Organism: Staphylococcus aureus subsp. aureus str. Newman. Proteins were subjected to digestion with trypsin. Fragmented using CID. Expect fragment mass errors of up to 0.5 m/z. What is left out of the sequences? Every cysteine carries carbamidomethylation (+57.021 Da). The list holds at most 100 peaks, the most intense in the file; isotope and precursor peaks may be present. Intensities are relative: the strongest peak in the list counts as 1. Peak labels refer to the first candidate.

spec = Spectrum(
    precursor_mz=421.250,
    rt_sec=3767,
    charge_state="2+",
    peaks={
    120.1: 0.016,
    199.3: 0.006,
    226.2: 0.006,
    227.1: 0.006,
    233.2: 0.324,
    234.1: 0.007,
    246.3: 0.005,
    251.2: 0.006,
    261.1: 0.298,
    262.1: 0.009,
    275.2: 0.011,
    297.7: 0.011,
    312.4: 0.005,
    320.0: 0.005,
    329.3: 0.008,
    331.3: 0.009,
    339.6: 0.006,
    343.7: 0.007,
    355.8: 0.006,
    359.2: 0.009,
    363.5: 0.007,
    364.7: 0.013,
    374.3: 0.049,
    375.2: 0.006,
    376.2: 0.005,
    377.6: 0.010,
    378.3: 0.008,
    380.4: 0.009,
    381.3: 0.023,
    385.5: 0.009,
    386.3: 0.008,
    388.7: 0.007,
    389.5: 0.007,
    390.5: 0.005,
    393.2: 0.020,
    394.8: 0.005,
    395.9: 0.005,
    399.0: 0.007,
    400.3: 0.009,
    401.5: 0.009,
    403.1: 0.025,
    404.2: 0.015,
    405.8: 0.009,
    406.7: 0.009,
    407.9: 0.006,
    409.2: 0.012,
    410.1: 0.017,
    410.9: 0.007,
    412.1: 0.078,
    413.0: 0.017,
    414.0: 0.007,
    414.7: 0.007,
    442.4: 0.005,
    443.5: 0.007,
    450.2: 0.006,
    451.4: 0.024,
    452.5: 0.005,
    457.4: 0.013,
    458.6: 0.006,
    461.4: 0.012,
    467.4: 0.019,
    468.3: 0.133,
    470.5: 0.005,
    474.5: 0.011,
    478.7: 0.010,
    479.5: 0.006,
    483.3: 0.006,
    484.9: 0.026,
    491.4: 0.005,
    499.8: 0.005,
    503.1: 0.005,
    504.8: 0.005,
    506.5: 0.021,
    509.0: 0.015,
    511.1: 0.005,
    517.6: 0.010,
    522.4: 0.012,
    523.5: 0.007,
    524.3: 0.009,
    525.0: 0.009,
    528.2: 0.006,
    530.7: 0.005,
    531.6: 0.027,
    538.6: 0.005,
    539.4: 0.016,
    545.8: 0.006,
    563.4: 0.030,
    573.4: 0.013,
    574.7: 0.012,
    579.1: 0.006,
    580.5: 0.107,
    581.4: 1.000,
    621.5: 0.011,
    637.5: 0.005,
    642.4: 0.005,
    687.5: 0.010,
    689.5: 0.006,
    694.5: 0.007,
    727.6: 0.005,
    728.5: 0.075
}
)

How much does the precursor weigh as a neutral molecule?
The neutral mass is 840.485 Da, from (m/z − 1.00728) × 2.

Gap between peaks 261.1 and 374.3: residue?
Observed difference: 113.2. Matching residue: leucine or isoleucine (L/I). Residue mass: 113.1.

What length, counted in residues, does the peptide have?
7 amino acid residues.

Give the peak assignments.
y3 = 381.3; y4 = 468.3; y5 = 581.4; y6 = 728.5; b2 = 261.1; b3 = 374.3; y4-NH3 = 451.4; y5-H2O = 563.4; a2 = 233.2; b3 M+1 = 375.2; y4-NH3 M+1 = 452.5

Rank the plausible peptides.
LFLSPEK[Label:13C(6)15N(2)] (confidence 0.98)